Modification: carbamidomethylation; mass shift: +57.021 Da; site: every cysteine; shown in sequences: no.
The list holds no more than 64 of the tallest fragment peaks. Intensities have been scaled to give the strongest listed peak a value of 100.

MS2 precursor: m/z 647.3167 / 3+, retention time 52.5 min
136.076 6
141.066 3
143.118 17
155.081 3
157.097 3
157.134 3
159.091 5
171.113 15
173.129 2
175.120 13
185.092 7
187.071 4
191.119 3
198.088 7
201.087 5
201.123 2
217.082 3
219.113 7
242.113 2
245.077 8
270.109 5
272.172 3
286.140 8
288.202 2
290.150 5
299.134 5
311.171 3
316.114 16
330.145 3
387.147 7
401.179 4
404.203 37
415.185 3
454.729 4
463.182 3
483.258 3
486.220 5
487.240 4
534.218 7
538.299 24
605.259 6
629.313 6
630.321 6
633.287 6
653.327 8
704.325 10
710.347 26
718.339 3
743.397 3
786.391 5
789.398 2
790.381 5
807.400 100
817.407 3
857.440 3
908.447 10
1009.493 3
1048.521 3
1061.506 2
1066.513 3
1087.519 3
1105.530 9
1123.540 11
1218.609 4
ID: VADEAFALGGTTPGDSYLR (99%)
Mass error: -2.1 ppm
Protein match: biotin carboxylase (accC, Q0RRE8)
Neutral mass: 1938.928 Da
Order taken from the database: V1-A2, S16-Y17
Identified fragments:
Y immonium 136.076
a_2 143.118
int. PG 155.081
b_2 171.113
y_1 175.120
int. AD 187.071
int. AF-CO 191.119
int. EA 201.087
int. DE-CO 217.082
int. AF 219.113
int. DE 245.077
int. PGD 270.109
b_3 286.140
y_2 288.202
int. AFA 290.150
int. ADE 316.114
y_7++ 404.203
b_4 415.185
y_8++ 454.729
int. DEAF 463.182
b_5 486.220
y_4 538.299
b_6 633.287
y_5 653.327
b_7 704.325
y_6 710.347
y_7-H2O 789.398
y_7-NH3 790.381
y_7 807.400
b_8 817.407
y_8 908.447
y_9 1009.493
y_10 1066.513
y_11-H2O 1105.530
y_11 1123.540
y_12-H2O 1218.609

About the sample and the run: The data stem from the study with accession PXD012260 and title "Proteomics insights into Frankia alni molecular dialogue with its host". Material from Frankia alni ACN14a was analysed. Sample details: strain: ACN14a. Protease used: trypsin. Recorded on Q Exactive.